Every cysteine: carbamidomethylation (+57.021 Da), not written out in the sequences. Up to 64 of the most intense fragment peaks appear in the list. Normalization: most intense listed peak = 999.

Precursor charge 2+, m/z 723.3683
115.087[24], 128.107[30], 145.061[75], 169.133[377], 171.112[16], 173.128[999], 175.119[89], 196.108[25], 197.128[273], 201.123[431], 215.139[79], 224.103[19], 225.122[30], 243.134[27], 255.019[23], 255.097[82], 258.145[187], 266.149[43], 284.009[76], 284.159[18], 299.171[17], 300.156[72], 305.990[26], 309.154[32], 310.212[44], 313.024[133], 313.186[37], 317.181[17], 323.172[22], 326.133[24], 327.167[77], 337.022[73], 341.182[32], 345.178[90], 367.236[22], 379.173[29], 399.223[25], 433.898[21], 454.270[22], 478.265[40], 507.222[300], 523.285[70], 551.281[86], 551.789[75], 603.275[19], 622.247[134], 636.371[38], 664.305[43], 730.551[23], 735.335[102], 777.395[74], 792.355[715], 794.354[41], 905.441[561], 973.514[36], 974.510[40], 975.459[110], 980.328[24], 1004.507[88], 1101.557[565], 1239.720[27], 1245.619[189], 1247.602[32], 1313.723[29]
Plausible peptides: {"SLGSPVLGLDTCRA": "90%"}
Modifications: only the fixed ones | Precursor error: -8.5 ppm | Explained intensity: 66% | Cleavages seen: 9 of 13 | Measured neutral mass: 1444.722 Da | Residues whose order the peaks leave open: S1-L2, T11-A14
Ions assigned: 145.06 is internal GS | 171.11 is internal LG | 173.13 is a2 | 201.12 is b2 | 258.15 is b3 | 266.15 is internal SPV-H2O | 284.16 is internal SPV | 327.17 is b4-H2O | 345.18 is b4 | 507.22 is y4 | 523.29 is b6-H2O | 551.28 is y10^2 | 622.25 is y5 | 636.37 is b7-H2O | 735.34 is y6 | 792.36 is y7 | 905.44 is y8 | 1004.51 is y9 | 1101.56 is y10 | 1245.62 is y12

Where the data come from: Sample origin: Homo sapiens. These are HCD spectra.